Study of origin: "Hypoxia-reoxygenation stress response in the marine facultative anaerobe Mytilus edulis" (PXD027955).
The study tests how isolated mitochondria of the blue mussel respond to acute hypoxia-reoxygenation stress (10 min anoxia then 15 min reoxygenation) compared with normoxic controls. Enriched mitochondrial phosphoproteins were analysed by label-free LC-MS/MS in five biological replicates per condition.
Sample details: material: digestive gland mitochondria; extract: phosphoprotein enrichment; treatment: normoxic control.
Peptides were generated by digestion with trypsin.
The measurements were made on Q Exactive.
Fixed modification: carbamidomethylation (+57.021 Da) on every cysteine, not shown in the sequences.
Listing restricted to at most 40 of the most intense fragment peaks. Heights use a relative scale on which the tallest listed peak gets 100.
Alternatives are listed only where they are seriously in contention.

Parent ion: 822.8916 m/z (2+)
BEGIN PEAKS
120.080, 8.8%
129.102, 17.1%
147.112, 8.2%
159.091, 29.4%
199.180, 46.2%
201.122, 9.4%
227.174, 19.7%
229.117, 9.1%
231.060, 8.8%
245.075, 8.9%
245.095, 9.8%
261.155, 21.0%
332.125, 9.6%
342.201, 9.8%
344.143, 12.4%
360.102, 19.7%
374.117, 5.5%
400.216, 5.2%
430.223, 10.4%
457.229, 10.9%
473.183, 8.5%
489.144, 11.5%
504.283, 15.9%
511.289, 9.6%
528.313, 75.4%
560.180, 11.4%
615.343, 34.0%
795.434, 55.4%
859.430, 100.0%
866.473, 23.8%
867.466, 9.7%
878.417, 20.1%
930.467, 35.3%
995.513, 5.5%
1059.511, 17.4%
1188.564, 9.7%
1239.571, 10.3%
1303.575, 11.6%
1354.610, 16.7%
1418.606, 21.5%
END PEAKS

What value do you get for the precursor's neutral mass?
By the relation M = (m/z − 1.00728) × 2, M is 1643.769 Da.

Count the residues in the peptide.
Length: 15 residues.

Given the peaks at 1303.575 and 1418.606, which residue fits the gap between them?
Between the peaks lies a gap of 115.031, matching aspartate (D), for which the residue mass is 115.027.

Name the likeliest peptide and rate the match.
{"LLDDEEAPM(ox)SPGINK": "99%"}

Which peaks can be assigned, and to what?
y8	859.430
y5	528.313
y8-CH4SO	795.434
a2	199.180
y9	930.467
y6	615.343
y9-CH4SO	866.473
y13	1418.606
y2	261.155
b2	227.174
internal DDE	360.102
y10	1059.511
y1-H2O	129.102
y13-CH4SO	1354.610
internal LDD	344.143
y12	1303.575
internal DDEE	489.144
b4	457.229
y8++	430.223
internal PM(ox)	245.095
b3	342.201
y5-NH3	511.289
internal PM(ox)S	332.125
internal LD-CO	201.122
internal LD	229.117
internal DE	245.075
internal DD	231.060
internal LDDE	473.183
y1	147.112
y10-CH4SO	995.513
internal DEE	374.117

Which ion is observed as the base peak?
What appears at m/z 859.430 is y8, namely the last 8 residues (PMSPGINK), charge 1+.

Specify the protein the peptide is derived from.
Winged helix-turn-helix domain-containing protein (MEDL_20272, A0A8S3RBI2), residues 208 to 222; the same sequence is also encoded elsewhere (other genes: 1).

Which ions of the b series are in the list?
b2, b3 and b4.